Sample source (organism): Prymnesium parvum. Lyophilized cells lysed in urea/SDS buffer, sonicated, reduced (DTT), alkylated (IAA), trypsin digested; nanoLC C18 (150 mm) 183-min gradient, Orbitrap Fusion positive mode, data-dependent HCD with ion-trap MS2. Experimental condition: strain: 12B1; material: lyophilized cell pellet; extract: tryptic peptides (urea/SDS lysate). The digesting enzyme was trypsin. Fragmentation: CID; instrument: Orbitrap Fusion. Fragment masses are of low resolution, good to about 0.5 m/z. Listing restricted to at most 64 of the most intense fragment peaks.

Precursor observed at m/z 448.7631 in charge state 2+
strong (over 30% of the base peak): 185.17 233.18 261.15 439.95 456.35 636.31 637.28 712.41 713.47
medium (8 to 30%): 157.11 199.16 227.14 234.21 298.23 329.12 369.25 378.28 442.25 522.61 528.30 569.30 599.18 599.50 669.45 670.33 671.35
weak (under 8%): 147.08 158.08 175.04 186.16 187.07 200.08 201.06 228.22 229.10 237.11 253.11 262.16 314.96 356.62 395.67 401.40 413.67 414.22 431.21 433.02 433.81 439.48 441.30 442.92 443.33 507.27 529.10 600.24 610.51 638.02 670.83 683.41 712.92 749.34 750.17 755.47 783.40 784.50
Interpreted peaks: 147.08 y1; 157.11 a2; 185.17 b2; 298.23 b3; 369.25 b4; 439.95 parent-H2O²⁺; 528.30 y4; 569.30 b6-H2O; 599.18 y5; 712.41 y6
Peptide candidates:
1. ALLAAFYK 98%
Mods: none; Chemical formula: C45H69N9O10; Theoretical neutral mass: 895.5167 Da; Backbone bonds with an ion: 4 of 7; Protein match: cGMP-dependent protein kinase (AB1Y20_004372, A0AB34IWC7); Location: 455-462; Species: Prymnesium parvum; Measured neutral mass: 895.512 Da; Residues the ladder does not order: A1-L2, A5-Y7